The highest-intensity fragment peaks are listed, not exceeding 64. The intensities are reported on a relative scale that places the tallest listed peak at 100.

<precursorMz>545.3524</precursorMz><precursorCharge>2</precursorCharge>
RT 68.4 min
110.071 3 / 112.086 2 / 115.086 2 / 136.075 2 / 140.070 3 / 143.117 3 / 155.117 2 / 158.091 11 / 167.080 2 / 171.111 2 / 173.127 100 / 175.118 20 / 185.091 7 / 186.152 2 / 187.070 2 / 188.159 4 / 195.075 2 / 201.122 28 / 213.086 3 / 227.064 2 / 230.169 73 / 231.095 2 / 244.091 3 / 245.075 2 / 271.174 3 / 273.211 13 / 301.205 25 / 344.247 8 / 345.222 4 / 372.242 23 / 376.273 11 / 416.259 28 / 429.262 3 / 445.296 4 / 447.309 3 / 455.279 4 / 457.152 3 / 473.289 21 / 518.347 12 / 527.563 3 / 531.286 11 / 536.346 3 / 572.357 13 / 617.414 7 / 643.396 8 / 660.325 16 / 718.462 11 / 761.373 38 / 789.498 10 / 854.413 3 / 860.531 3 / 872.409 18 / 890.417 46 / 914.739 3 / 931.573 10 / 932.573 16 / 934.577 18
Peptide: (tmt)-AATVAAK(tmt) (confidence 99%)
Mods: a TMT 6/10/11-plex tag on the N-terminus and a TMT 6/10/11-plex tag on K7
Molecular formula: C43[13C]8H90N10[15N]2O13
Monoisotopic mass: 1088.6959 Da
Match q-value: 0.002
Neutral mass: 1088.690 Da
Stretches of unproven order: none
Fragment ions:
- whole tag, 230.17
- a1, 273.21
- b1, 301.21
- a2, 344.25
- b2, 372.24
- y1, 376.27
- a3, 445.30
- y2, 447.31
- b3-H2O, 455.28
- b3, 473.29
- y3, 518.35
- precursor-H2O++, 536.35
- b4, 572.36
- y4, 617.41
- b5, 643.40
- y5, 718.46
- y6, 789.50

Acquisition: Species listed for the study: Mus musculus and Rattus norvegicus. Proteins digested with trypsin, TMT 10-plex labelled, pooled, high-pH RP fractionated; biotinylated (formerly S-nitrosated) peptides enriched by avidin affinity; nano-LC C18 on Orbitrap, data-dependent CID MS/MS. Enzyme: trypsin. Instrument | Q Exactive HF.